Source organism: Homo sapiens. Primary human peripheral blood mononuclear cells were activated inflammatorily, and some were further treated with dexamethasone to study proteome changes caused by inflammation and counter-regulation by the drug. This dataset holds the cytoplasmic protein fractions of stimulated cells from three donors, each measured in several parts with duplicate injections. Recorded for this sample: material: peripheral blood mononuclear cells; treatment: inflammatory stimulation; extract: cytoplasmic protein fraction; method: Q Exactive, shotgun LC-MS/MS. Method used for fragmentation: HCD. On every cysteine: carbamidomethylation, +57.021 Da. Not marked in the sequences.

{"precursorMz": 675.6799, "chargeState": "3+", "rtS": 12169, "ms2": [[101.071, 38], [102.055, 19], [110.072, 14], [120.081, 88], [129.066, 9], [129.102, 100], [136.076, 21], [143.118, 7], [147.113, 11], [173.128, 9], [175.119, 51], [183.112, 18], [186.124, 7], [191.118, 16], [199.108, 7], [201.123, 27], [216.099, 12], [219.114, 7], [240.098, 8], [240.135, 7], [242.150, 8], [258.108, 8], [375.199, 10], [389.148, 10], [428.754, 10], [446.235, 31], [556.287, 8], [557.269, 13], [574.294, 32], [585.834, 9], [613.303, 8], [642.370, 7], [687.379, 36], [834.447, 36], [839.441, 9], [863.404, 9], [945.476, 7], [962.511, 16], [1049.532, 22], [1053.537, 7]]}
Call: AFKQMEQISQFLQAAER
Confidence: very high, 99%
Mods: none | Molecular formula: C89H141N25O27S | Calculated mass: 2024.0149 Da | Intensity explained: 70% | Bonds covered: 10 of 16 | Protein: Transgelin-2 (TAGLN2, P37802)
Peak assignments:
immonium Q: 101.071
immonium E: 102.055
immonium F: 120.081
internal-IS-CO: 173.128
y1: 175.119
internal-IS-H2O: 183.112
a2: 191.118
internal-IS: 201.123
internal-SQ: 216.099
b2: 219.114
internal-EQ-H2O: 240.098
internal-QI: 242.150
internal-EQ: 258.108
y3: 375.199
internal-QME: 389.148
y4: 446.235
y5-H2O: 556.287
y5-NH3: 557.269
y5: 574.294
y6: 687.379
y7: 834.447
b7: 863.404
y8-NH3: 945.476
y8: 962.511
y9: 1049.532